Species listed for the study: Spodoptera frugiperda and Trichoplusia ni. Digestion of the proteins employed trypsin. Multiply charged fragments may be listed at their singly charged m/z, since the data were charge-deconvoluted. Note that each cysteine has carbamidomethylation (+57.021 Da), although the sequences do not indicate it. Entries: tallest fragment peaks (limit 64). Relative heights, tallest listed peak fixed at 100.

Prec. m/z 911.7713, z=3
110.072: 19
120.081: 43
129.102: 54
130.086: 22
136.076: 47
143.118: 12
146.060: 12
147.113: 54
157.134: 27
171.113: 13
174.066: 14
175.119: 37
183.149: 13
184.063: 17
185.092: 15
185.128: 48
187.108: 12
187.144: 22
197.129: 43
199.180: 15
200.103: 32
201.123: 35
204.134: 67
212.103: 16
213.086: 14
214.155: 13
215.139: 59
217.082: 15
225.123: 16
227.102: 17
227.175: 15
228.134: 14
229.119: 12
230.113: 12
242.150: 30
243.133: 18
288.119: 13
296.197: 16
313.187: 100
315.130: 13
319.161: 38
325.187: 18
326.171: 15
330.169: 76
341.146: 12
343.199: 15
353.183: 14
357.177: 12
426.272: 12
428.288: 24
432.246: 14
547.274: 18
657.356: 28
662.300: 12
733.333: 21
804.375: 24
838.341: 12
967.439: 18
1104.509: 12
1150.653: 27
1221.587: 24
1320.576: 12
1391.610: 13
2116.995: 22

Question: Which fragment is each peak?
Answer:
313.187	b3
204.134	y2
147.113	y1
129.102	y1-18
185.128	b2
136.076	imm(Y)
319.161	y3
157.134	a2
804.375	y8
130.086	y1-17
733.333	y7
110.072	imm(H)
325.187	int(LQT-18)
547.274	y5
967.439	y9
343.199	int(LQT)
432.246	y4
288.119	int(ASE)
315.130	int(ADQ)
1391.610	y13
357.177	int(DQL)
1320.576	y12
662.300	y6
187.108	y2-17
426.272	b4

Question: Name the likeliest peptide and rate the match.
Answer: IAQLQTLADQLM[Oxidation]ASEHYAADDIDGK [99%]

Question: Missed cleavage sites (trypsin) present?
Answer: There are none.